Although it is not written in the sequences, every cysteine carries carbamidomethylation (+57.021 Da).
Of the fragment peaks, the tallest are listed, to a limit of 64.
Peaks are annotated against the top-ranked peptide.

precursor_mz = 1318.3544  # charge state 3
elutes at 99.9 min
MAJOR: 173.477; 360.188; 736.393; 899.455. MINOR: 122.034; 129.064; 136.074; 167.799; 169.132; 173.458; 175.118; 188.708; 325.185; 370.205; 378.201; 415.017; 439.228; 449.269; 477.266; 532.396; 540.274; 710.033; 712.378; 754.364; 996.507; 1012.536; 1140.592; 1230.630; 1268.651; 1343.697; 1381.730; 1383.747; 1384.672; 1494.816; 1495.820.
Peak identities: 175.118 y1+ +R, 439.228 y3+ +TY, 540.274 y4+ +T, 736.393 y6+ +PV, 899.455 y7+ +Y, 1012.536 y8+ +L, 1140.592 y9+ +Q, 1268.651 y10+ +Q, 1381.730 y11+ +L, 1494.816 y12+ +I, 378.201 b3+ +LTY, 477.266 b4+ +V, 1230.630 b12+, 1343.697 b13+ +L, 360.188 b3-H2O+, 449.269 a4+, 325.185 PVQ internal, 370.205 LQQ internal, 136.074 Imm-Y, 1495.820 y12+ iso1
ID: LTYVPVQGDSGLLETATDGPETTIILQQLYPVTTYR (90%)
Chemical formula: C178H282N42O59 | Matched intensity: 71% | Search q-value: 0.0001 | Residues whose order the peaks leave open: L1-Y3, P5-L12, E14-I24, P31-V32, T34-Y35

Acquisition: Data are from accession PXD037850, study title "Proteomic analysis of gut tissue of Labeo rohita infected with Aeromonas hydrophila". Organism of origin: Labeo rohita. Sample details: material: intestine tissue; treatment: vehicle (PBS injection); time: 48 hours post infection. Peptides were generated by digestion with trypsin. Run on Orbitrap Fusion, fragmented with HCD.